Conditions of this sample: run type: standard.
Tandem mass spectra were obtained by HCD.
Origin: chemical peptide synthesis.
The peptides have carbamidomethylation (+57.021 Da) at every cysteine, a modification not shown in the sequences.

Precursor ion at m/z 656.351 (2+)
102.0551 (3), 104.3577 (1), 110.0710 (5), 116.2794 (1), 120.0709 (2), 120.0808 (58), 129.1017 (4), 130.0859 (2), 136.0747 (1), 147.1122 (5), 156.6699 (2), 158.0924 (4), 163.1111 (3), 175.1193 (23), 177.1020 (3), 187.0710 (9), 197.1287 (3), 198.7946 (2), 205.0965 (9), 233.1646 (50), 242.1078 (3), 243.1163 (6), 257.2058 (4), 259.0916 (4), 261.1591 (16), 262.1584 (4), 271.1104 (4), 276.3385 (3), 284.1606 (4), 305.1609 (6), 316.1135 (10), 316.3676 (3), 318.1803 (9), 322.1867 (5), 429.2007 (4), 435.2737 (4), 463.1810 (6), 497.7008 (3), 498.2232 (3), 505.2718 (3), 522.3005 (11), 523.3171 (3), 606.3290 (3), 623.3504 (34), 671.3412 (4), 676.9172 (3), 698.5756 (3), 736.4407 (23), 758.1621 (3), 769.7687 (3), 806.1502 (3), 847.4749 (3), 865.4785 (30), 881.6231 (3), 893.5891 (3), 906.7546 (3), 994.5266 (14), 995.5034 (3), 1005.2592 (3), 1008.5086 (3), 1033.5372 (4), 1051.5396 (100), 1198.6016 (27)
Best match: IFGEEITSLFR (confidence 0.99)
Modified residues: none; Formula: C61H94N14O18; Calculated monoisotopic mass: 1310.6871 Da; Share of listed intensity explained: 82%; Backbone bonds with an ion: 10 of 10; Observed mass: 1310.687 Da; Order taken from the database: none
Assignments: [(102.0551, "immonium E"), (120.0808, "immonium F"), (158.0924, "y1-NH3"), (175.1193, "y1"), (177.1020, "internal FG-CO"), (187.0710, "internal GE"), (205.0965, "internal FG"), (233.1646, "a2"), (259.0916, "internal EE"), (261.1591, "b2"), (305.1609, "y2-NH3"), (316.1135, "internal GEE"), (318.1803, "b3"), (322.1867, "y2"), (429.2007, "internal GEEI"), (435.2737, "y3"), (463.1810, "internal FGEE"), (505.2718, "y4-NH3"), (522.3005, "y4"), (606.3290, "y5-NH3"), (623.3504, "y5"), (671.3412, "b6-H2O"), (736.4407, "y6"), (847.4749, "y7-H2O"), (865.4785, "y7"), (994.5266, "y8"), (1033.5372, "y9-H2O"), (1051.5396, "y9"), (1198.6016, "y10")]